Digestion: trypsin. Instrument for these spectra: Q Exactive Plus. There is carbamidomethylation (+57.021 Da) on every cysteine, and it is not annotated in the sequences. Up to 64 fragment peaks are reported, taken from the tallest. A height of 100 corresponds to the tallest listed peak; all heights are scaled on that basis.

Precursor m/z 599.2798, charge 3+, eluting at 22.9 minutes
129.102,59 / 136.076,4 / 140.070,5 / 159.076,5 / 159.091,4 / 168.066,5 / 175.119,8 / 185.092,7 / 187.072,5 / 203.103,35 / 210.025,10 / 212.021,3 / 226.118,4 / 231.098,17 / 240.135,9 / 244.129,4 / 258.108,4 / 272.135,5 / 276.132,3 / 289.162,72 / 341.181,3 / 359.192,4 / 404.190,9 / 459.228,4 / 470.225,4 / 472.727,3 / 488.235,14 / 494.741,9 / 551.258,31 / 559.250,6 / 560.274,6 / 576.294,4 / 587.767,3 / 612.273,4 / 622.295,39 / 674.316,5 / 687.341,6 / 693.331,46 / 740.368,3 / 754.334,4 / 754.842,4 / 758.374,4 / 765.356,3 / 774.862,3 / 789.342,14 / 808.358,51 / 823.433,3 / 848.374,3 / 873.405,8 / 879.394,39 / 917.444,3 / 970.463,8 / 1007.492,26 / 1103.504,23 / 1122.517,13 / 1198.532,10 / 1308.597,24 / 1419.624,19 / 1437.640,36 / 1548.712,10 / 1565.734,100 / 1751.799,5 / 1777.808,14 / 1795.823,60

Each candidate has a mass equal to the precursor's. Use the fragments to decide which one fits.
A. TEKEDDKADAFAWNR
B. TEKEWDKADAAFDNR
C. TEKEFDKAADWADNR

Choose B, TEKEWDKADAAFDNR.

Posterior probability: 99%
Peak assignments: 175.119 y(1) +R, 289.162 y(2) +N, 404.190 y(3) +D, 551.258 y(4) +F, 276.132 y(4)^2+, 622.295 y(5) +A, 693.331 y(6) +A, 808.358 y(7) +D, 879.394 y(8) +A, 1007.492 y(9) +K, 1122.517 y(10) +D, 1308.597 y(11) +W, 1437.640 y(12) +E, 1565.734 y(13) +K, 231.098 b(2) +TE, 359.192 b(3) +K, 488.235 b(4) +E, 674.316 b(5) +W, 789.342 b(6) +D, 917.444 b(7) +K, 494.741 b(8)^2+ +A, 1103.504 b(9) +D, 587.767 b(10)^2+ +A, 754.334 b(13)^2+ +AFD, 272.135 y(2)-NH3, 1419.624 y(12)-H2O, 1548.712 y(13)-NH3, 774.862 y(13)-NH3^2+, 341.181 b(3)-H2O, 470.225 b(4)-H2O, 970.463 b(8)-H2O, 203.103 a(2), 1795.823 p, 159.076 internal AD-CO, 187.072 internal AD, 244.129 internal DK, 258.108 internal ADA, 559.250 internal KEWD, 159.091 imm. W, 754.842 b(13)^2+ 13C